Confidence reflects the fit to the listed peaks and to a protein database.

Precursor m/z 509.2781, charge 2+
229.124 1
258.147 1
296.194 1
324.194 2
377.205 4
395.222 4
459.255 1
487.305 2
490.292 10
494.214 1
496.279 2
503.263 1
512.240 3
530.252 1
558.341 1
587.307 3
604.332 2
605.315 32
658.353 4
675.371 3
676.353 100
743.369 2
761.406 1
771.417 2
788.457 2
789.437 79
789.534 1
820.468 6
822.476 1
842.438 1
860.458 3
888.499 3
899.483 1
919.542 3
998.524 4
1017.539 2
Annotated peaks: 377.205 (y3), 490.292 (y4), 605.315 (y5), 676.353 (y6), 789.437 (y7), 395.222 (y7++), 888.499 (y8), 258.147 (y2-H2O), 587.307 (y5-H2O), 324.194 (b3-H2O)
Best candidate: EVIADLTQ(+0.98)K, 98%
Modifications: deamidation on Q8
Elemental formula: C44H76N10O17
Theoretical neutral mass: 1016.5390 Da
Precursor mass error: +2.6 ppm
Share of listed intensity explained: 81%
Observed mass: 1016.542 Da

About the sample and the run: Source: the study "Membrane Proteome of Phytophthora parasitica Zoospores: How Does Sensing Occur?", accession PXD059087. In terms of species, the sample is from Phytophthora nicotianae. Conditions of this sample: material: zoospore cell body membrane fraction; time: zoospore stage; medium: V8 liquid medium, then 2% water agar for 7 days, zoospores released in water; extract: membrane-enriched (Mem-PER), SDS-PAGE gel band in-gel tryptic digest. Digestion of the proteins employed trypsin. The instrument used was timsTOF Pro.